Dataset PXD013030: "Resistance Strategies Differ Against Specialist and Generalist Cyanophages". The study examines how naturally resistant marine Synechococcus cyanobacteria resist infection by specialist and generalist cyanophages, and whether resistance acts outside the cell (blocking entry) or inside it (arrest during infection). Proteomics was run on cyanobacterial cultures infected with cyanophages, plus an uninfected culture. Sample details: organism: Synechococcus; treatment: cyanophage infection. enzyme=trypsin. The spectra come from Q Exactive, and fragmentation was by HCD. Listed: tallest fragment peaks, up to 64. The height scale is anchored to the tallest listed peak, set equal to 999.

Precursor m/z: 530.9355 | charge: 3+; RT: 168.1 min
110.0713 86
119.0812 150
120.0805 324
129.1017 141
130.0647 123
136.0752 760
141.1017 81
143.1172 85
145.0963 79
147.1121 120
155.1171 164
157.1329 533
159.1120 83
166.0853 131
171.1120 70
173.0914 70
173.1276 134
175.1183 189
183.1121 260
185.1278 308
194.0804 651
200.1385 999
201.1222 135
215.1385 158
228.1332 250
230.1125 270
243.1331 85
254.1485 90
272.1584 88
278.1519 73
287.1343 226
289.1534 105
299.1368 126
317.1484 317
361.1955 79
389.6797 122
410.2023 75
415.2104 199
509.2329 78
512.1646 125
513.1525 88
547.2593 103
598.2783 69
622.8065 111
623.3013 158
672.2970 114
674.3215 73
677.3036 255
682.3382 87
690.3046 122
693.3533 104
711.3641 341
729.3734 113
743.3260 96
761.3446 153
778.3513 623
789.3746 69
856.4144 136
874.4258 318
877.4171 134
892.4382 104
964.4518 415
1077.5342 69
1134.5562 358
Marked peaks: [(147.1121, "y1"), (278.1519, "y2"), (415.2104, "y3"), (677.3036, "y5"), (778.3513, "y6"), (389.6797, "y6++"), (877.4171, "y7"), (964.4518, "y8"), (1077.5342, "y9"), (1134.5562, "y10"), (682.3382, "y12++"), (228.1332, "b2"), (129.1017, "y1-H2O"), (622.8065, "y11-H2O++"), (623.3013, "y11-NH3++"), (200.1385, "a2"), (287.1343, "internal-TQG"), (110.0713, "imm. H"), (120.0805, "imm. F")]
Likeliest peptide: NLTQGLSVTFDHMK
Probability: 99%
Could also be: none
Mods: none; Elemental formula: C69H111N19O22S; Mass error: -1.6 ppm; Neutral mass: 1589.785 Da